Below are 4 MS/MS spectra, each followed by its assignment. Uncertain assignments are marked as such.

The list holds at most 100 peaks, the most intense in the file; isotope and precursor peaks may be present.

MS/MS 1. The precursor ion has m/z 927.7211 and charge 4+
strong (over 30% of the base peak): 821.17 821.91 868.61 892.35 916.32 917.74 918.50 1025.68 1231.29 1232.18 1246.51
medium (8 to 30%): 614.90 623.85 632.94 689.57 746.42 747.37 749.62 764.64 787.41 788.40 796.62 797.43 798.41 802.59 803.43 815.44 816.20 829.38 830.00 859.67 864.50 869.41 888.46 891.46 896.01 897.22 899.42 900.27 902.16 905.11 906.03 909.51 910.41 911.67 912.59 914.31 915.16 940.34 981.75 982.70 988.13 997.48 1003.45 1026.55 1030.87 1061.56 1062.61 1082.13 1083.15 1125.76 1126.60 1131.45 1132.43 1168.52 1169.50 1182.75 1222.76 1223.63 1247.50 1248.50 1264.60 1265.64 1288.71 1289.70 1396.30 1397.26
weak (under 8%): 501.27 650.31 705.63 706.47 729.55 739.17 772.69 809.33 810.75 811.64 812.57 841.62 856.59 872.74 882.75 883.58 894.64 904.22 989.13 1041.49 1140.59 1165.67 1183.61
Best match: LRGQYQGLSQDPNSLSNLDQDLPNNMIHQVAIK picked at isotope +1 (confident)
Formula: C158H256N48O53S; Matched intensity: 35%; Bond coverage: 13 of 32; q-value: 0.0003
Peak assignments:
- y22++, 1231.29
- y22+++, 821.17
- y18++, 1025.68
- b8+, 916.32
- b11+, 1246.51
- y15++, 868.61
- y19++, 1082.13
- b11+ 13C, 1247.50
- y23++, 1288.71
- y12++, 689.57
- b7+, 803.43
- b6+, 746.42
- y20++, 1125.76
- y21++, 1182.75
- b10+, 1131.45
- y11+, 1264.60
- b9+, 1003.45
- b10+ 13C, 1132.43
- b15++, 829.38
- y25++, 1396.30
- y11+ 13C, 1265.64
- b6+ 13C, 747.37
- b21++, 1165.67

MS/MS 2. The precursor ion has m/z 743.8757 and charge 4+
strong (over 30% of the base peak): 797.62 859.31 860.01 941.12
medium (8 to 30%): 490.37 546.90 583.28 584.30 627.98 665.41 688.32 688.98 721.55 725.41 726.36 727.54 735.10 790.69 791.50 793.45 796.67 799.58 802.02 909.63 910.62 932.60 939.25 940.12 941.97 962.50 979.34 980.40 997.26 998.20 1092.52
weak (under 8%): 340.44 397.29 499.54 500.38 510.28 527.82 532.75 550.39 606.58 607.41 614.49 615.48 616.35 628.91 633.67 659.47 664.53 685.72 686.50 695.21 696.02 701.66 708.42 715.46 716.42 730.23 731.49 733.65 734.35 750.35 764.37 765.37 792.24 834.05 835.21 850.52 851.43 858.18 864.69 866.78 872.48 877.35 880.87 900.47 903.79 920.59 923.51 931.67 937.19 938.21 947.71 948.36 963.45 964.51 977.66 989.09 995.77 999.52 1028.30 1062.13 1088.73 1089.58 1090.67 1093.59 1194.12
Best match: KDPEIPLGELYN[+0.9840]NIYIHPDPDYTVR (likely) or KDPEIPLGELYNN[+0.9840]IYIHPDPDYTVR (unlikely)
Too few site-determining ions to place the modification firmly.
Peak assignments (best match):
- y15++, 941.12
- y20+++, 797.62
- y14++, 859.31
- b5+, 583.28
- y13++, 802.02
- b10++, 546.90
- b9+, 979.34
- b17-H2O++ or y16++, 997.26
- b14++, 799.58
- y11++, 688.32
- b7+, 793.45
- b5+ 13C, 584.30
- b9++, 490.37
- b10+, 1092.52
- b9+ 13C, 980.40
- y8+, 962.50
- b10+ 13C, 1093.59
- y6+, 750.35
- y8+ 13C, 963.45

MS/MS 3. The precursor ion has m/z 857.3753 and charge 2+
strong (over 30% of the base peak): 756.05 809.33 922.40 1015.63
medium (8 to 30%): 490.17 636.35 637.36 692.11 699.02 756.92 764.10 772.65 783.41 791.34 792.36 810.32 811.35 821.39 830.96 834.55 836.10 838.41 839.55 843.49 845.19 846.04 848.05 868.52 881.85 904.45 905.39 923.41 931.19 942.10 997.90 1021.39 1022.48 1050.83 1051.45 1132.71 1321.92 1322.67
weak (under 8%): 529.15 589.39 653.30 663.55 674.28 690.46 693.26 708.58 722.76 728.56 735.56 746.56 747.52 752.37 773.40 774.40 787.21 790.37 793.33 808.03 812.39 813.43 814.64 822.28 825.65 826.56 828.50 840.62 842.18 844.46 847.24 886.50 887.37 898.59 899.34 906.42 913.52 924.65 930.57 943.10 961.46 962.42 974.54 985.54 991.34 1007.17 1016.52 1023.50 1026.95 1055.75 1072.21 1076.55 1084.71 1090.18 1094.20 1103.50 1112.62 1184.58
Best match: SDPNDYVIGDFGEER picked at isotope +1 (confident)
Formula: C73H105N19O29; Matched intensity: 42%; Bond coverage: 8 of 14; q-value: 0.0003
Peak assignments:
- y13++, 756.05
- y7+, 809.33
- y8+, 922.40
- b8+, 904.45
- b7+, 791.34
- p-H2O++, 848.05
- y8+ 13C, 923.41
- y9+, 1021.39
- y7+ 13C, 810.32
- y5+, 637.36
- b6+, 692.11
- b7+ 13C, 792.36
- b8+ 13C, 905.39
- y9+ 13C, 1022.48
- y4+, 490.17
- y6+, 752.37
- y10+, 1184.58
- b9+, 961.46
- b8-NH3+, 887.37
- b5+, 529.15
- b6-H2O+, 674.28
- b6+ 13C, 693.26
- b9+ 13C, 962.42
- b10+, 1076.55

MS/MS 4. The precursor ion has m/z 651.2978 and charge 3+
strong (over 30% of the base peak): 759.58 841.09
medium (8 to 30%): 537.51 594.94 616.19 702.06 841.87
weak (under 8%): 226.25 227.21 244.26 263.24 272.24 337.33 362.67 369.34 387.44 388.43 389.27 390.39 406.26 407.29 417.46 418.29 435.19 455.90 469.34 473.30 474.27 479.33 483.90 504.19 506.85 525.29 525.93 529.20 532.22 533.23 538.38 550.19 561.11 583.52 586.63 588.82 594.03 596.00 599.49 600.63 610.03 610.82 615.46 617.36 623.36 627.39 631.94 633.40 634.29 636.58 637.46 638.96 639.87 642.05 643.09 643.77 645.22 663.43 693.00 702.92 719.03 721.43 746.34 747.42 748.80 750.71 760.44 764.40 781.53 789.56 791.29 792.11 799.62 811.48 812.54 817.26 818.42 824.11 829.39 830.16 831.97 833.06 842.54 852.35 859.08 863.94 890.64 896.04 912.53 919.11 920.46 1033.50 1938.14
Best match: N[+0.9840]GVYDITDYVSNHPGGSR (probable)
Formula: C83H122N24O31; Error: +0.4 ppm; Matched intensity: 60%; Bond coverage: 10 of 17; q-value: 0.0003
Peak assignments:
- y15++, 841.09
- y14++, 759.58
- y13++, 702.06
- y11++, 594.94
- y10++, 537.51
- y15+++, 561.11
- y16+++, 594.03
- b5-H2O+, 532.22
- b3+, 272.24
- y5+, 473.30
- y15-H2O++, 831.97
- y16++, 890.64
- y12-H2O++, 636.58
- b5+, 550.19
- y8+, 811.48
- a4+, 407.29
- y17++, 919.11
- y8++, 406.26
- y9++, 455.90
- b5-H2O+ 13C, 533.23
- y8+ 13C, 812.54

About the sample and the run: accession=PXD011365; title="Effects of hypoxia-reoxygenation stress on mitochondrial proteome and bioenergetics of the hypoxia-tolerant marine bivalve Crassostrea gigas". Species sampled: Magallana gigas. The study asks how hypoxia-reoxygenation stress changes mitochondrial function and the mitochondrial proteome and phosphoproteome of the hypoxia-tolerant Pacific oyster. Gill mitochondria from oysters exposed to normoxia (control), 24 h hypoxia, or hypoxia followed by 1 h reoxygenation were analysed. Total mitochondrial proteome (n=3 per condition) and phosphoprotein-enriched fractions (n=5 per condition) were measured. enzyme=trypsin. The fragment scans are low resolution (about ±0.5 m/z).